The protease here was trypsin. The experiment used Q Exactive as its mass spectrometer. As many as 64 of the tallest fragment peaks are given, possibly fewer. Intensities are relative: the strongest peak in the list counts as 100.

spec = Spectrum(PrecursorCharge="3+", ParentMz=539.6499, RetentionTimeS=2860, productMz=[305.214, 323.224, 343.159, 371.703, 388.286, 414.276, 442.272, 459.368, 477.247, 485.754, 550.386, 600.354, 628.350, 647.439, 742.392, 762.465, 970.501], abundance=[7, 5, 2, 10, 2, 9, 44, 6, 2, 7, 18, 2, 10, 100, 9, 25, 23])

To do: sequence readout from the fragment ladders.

The neutral mass is 1615.928 Da for the 3+ precursor at m/z 539.6499.

The y ladder begins at 19.018 (water plus a proton) and is read from the C-terminus:
y2 550.386: +531.368 = a gap that fits K(+304.21) + V (order open)
y3 647.439: +97.053 = P
y4 762.465: +115.026 = D
Remainder from the last y ion to MH+: 854.47 = a stretch of undetermined residues

In the b series, reading runs from the N-terminus and begins at a proton (1.007):
b1 442.272: +441.265 = H with the terminal +304.21
b2 628.350: +186.078 = W
b3 742.392: +114.042 = N
b5 970.501: +228.109 = a gap that fits D + L/I, or E + V, or M + P (order open)
Delta (MH+ - H2O - last b): 628.42 = a stretch of undetermined residues

Across the two ladders, b 742.392 to the complement of y 762.465: 113.09 = L/I

Combined: [TMTpro]-HWNLDP[531.368 Da]. These steps give only the mass of each gap. Any L could be I.

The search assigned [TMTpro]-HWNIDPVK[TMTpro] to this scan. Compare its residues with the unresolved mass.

VK[TMTpro] weighs 531.371, for the gap of 531.368.
Calculated mass 1615.933 Da; observed 1615.928 Da.

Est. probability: 99%
Fragment assignments: 305.214 (whole tag), 343.159 (NID internal), 371.703 (b3++), 414.276 (a1), 442.272 (b1), 485.754 (b5++), 550.386 (y2), 600.354 (a2), 628.350 (b2), 647.439 (y3), 742.392 (b3), 762.465 (y4), 970.501 (b5)